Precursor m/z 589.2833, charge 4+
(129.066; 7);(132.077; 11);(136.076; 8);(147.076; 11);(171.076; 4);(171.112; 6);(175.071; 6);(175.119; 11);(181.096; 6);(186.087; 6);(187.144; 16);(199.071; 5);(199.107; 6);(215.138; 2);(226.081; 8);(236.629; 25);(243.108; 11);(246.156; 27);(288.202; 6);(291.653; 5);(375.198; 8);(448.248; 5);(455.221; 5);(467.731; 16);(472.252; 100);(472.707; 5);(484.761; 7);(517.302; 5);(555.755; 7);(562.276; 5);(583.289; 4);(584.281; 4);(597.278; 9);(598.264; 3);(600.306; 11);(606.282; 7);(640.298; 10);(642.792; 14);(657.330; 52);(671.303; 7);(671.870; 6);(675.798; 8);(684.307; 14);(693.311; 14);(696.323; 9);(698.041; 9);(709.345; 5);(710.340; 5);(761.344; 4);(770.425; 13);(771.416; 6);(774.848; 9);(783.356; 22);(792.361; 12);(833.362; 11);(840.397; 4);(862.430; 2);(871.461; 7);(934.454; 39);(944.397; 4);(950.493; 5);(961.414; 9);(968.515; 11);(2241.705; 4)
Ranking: {"(carb)-SSPVNNHHSPGQTPTLGQPEAR": "90%"}
Modifications: carbamylation on the N-terminus
Precursor error: -5.0 ppm
Matched intensity: 47%
Fragment ions:
  175.119 y1
  246.156 y2
  375.198 y3
  472.252 y4
  236.629 y4²⁺
  600.306 y5
  657.330 y6
  871.461 y8
  968.515 y9
  484.761 y9²⁺
  455.221 y4-NH3
  291.653 y5-H2O²⁺
  640.298 y6-NH3
  840.397 b16-H2O²⁺
  171.112 int LG
  181.096 int TP-H2O
  186.087 int GQ
  187.144 int TL-CO
  199.107 int TP
  215.138 int TL
  562.276 int PVNNH

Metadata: Source organism: Homo sapiens. Protease: trypsin. The data were collected using HCD fragmentation.